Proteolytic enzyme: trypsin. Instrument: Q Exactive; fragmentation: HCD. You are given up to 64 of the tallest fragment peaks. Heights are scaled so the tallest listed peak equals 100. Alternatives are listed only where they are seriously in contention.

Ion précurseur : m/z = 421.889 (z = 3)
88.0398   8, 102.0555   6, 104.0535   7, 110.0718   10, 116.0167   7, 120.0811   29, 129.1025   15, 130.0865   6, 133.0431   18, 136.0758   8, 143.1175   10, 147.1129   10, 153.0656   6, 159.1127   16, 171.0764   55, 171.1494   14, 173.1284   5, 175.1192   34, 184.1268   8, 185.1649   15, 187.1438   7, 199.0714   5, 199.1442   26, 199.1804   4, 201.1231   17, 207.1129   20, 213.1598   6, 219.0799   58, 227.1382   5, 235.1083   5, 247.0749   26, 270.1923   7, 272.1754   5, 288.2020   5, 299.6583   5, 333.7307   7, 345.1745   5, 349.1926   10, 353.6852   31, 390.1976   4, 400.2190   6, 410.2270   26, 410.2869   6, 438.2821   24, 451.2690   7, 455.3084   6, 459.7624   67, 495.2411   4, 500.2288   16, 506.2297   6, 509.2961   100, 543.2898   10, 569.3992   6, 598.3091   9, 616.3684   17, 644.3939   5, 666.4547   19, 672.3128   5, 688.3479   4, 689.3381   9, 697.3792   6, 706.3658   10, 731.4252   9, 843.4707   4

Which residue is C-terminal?
Arginine (R)

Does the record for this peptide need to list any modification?
No, nothing to report.

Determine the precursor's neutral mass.
The expression (m/z − 1.00728) × 3 evaluates to 1262.645 Da.

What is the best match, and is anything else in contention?
DMVVLPYRDR
Estimated probability: 99%
Other possibilities: nothing close

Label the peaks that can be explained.
509.2961 is y8++; 459.7624 is y7++; 219.0799 is a2; 175.1192 is y1; 353.6852 is y5++; 247.0749 is b2; 410.2270 is y6++; 199.1442 is VV internal; 185.1649 is VL-CO internal; 171.1494 is VV-CO internal; 706.3658 is y5; 689.3381 is y5-NH3; 136.0758 is imm. Y; 88.0398 is a1; 104.0535 is imm. M; 213.1598 is VL internal; 345.1745 is y5-NH3++; 688.3479 is y5-H2O

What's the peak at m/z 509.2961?
What appears at m/z 509.2961 is y8++, namely the last 8 residues (VVLPYRDR), charge 2+.

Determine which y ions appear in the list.
y1, y5, y6, y7 and y8.

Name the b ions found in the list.
b2.